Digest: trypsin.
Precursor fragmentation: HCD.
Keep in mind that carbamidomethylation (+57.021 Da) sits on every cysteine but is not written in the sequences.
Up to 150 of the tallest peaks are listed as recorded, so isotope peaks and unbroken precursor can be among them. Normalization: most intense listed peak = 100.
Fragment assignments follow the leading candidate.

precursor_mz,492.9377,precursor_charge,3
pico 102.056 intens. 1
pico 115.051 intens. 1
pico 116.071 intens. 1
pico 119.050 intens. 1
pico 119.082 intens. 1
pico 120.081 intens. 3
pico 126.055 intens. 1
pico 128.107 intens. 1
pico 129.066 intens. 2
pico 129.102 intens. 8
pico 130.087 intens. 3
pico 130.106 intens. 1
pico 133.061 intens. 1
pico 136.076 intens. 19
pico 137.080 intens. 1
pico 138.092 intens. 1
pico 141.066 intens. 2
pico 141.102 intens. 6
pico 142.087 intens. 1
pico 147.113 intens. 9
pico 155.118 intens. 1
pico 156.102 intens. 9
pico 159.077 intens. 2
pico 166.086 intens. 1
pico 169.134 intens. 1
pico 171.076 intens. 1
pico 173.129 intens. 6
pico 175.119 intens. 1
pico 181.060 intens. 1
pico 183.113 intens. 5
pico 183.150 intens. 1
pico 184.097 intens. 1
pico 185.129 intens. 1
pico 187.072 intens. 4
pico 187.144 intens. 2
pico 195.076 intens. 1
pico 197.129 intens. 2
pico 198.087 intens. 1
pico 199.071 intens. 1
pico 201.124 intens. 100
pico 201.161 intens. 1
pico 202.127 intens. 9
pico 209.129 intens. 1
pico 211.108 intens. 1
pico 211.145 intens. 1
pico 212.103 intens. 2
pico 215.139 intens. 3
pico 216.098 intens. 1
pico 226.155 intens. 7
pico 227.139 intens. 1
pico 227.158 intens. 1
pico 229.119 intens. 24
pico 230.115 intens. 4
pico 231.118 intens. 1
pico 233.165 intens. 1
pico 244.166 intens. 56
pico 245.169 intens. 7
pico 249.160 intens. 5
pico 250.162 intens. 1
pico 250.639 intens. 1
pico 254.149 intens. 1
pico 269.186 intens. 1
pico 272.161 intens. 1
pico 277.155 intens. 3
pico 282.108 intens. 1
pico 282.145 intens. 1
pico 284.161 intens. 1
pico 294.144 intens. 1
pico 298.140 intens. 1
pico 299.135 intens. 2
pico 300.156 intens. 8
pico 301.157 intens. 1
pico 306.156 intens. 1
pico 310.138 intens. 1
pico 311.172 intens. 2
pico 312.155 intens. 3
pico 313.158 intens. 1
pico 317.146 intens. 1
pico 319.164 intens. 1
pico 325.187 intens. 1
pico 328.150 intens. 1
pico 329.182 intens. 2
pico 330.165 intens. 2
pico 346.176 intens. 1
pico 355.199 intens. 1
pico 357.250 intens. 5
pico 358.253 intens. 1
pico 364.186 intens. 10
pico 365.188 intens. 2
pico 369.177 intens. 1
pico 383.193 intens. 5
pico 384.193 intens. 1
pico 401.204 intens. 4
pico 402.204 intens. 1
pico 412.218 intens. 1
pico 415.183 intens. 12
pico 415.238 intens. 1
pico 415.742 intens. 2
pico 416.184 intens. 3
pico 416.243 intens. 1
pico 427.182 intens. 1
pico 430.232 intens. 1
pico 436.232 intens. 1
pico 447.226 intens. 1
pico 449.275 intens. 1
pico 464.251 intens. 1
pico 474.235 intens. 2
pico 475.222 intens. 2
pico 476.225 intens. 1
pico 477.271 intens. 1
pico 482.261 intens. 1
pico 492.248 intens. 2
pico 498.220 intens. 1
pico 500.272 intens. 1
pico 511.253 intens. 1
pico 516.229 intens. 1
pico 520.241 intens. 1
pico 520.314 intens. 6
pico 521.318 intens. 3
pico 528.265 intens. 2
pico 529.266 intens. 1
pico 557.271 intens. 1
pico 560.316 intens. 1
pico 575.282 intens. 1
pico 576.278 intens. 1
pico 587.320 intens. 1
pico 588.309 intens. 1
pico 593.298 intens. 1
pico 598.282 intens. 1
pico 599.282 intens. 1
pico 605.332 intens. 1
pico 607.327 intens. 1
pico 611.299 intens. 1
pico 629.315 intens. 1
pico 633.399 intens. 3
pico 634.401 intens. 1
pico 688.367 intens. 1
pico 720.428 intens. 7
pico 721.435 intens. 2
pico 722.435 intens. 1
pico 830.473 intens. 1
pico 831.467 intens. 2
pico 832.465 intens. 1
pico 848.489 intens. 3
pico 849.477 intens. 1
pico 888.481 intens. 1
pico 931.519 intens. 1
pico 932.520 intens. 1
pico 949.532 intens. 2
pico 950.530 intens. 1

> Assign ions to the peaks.
147.113: y1 +K
244.166: y2 +P
357.250: y3 +I
520.314: y4 +Y
633.399: y5 +I
720.428: y6 +S
848.489: y7 +Q
949.532: y8 +T
229.119: b2 +DI
300.156: b3 +A
415.183: b4 +D
528.265: b5 +I
629.315: b6 +T
129.102: y1-H2O
130.087: y1-NH3
226.155: y2-H2O
227.139: y2-NH3
830.473: y7-H2O
831.467: y7-NH3
415.742: y7-H2O 2+
931.519: y8-H2O
211.108: b2-H2O
282.145: b3-H2O
611.299: b6-H2O
201.124: a2
272.161: a3
500.272: a5
159.077: int. AD-CO
183.150: int. IP-CO
185.129: int. IA
187.072: int. AD
187.144: int. IT-CO
197.129: int. IT-H2O
198.087: int. QS-H2O
211.145: int. IP
212.103: int. TQ-H2O
215.139: int. IT
216.098: int. QS
230.115: int. TQ
249.160: int. IY-CO
277.155: int. IY
299.135: int. TQS-H2O
311.172: int. QSI-H2O
312.155: int. DIT-H2O
317.146: int. TQS
329.182: int. QSI
330.165: int. DIT
346.176: int. SIY-H2O
364.186: int. SIY
401.204: int. ADIT
430.232: int. ITQS
477.271: int. SIYI
492.248: int. QSIY
136.076: imm. Y
130.106: y1-H2O isotope
137.080: imm. Y isotope
202.127: a2 isotope
227.158: y2-H2O isotope
231.118: int. TQ isotope
245.169: y2 isotope
250.162: int. IY-CO isotope
301.157: b3 isotope
313.158: int. DIT-H2O isotope
358.253: y3 isotope
365.188: int. SIY isotope
402.204: int. ADIT isotope
416.184: b4 isotope
416.243: y7-H2O 2+ isotope
521.318: y4 isotope
529.266: b5 isotope
634.401: y5 isotope
721.435: y6 isotope
722.435: y6 2nd isotope
832.465: y7-NH3 isotope
932.520: y8-H2O isotope
950.530: y8 isotope

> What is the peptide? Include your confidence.
DIADITQSIYIPK
P(correct): 99%

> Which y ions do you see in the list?
y1, y2, y3, y4, y5, y6, y7 and y8.

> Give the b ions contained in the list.
b2, b3, b4, b5 and b6.

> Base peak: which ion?
The peak at m/z 201.124 is the ion a2, which here means the first 2 residues (DI), charge 1+, minus CO.